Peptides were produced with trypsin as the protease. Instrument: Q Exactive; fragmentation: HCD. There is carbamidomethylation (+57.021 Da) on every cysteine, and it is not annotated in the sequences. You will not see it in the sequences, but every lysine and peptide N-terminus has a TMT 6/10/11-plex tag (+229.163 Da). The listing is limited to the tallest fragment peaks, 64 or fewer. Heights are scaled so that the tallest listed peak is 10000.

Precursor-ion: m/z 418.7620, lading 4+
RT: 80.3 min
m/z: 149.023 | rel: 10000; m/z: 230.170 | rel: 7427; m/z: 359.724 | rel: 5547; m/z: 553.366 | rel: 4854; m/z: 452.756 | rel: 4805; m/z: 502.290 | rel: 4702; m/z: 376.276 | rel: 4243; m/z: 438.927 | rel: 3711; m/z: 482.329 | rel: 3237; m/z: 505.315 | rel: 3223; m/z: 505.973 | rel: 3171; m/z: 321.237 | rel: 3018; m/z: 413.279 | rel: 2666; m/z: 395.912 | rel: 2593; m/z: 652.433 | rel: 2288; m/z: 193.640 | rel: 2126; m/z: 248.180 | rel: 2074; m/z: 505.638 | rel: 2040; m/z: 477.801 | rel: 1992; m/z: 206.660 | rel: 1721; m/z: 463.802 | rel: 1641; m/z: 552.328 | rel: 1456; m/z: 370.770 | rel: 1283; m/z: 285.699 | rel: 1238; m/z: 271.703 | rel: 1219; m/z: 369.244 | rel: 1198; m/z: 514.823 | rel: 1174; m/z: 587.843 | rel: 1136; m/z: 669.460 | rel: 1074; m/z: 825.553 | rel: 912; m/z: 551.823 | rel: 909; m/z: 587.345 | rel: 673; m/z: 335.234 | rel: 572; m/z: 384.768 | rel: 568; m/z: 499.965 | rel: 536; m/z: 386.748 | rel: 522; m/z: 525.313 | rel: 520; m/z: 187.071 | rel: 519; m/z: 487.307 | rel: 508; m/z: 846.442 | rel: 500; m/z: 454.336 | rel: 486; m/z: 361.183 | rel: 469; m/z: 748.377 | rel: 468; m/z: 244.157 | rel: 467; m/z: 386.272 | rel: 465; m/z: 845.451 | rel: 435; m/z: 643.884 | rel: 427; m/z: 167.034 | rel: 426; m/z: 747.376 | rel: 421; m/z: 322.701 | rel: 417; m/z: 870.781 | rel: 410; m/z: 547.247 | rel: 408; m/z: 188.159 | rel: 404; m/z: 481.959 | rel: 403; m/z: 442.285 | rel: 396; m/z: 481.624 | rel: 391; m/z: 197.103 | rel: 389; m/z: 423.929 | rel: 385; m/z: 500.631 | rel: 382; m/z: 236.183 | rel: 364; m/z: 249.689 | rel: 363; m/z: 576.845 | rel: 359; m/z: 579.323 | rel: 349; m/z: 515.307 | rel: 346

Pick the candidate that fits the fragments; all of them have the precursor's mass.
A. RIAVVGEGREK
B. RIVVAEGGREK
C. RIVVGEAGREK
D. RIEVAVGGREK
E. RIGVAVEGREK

A, i.e. RIAVVGEGREK. The number of matched b and y ions is 17 for A, 10 for B, 9 for C, 8 for D and 10 for E.

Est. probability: 99%
Fragment assignments: 187.071: int GE, 193.640: b1^2+, 230.170: tag ion, 244.157: y2-H2O^2+, 285.699: b3^2+, 322.701: y3-NH3^2+, 335.234: b4^2+, 359.724: y4^2+, 376.276: y1, 384.768: b5^2+, 386.272: b1, 413.279: b6^2+, 452.756: y6^2+, 477.801: b7^2+, 482.329: b2-NH3, 487.307: y2-H2O, 502.290: y7^2+, 505.315: y2, 551.823: y8^2+, 553.366: b3-NH3, 587.345: y9^2+, 643.884: y10^2+, 652.433: b4-NH3, 669.460: b4, 825.553: b6